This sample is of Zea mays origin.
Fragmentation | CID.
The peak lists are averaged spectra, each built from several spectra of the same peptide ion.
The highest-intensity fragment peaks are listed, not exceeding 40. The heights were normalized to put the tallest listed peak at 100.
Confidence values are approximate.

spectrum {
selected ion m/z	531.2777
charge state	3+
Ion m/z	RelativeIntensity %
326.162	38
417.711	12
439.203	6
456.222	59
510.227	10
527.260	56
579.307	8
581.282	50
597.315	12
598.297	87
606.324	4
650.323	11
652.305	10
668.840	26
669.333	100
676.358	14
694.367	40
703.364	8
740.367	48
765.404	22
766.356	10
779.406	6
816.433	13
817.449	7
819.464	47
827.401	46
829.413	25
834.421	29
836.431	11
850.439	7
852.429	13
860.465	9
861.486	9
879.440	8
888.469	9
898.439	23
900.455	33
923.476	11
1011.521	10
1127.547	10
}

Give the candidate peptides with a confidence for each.
SPAPLDLASAAAASGHR
Est. probability: 98%

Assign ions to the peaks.
326.162: y7-H2O^2, 439.203: y4-NH3, 456.222: y4, 510.227: y5-NH3, 527.260: y5, 581.282: b6, 597.315: int. PLDLAS, 598.297: y6, 652.305: y7-NH3, 668.840: y14^2, 669.333: y7, 676.358: b7-H2O, 694.367: b7, 740.367: y8, 765.404: b8, 827.401: y9, 834.421: b9-H2O, 852.429: b9, 898.439: y10, 923.476: b10, 1011.521: y11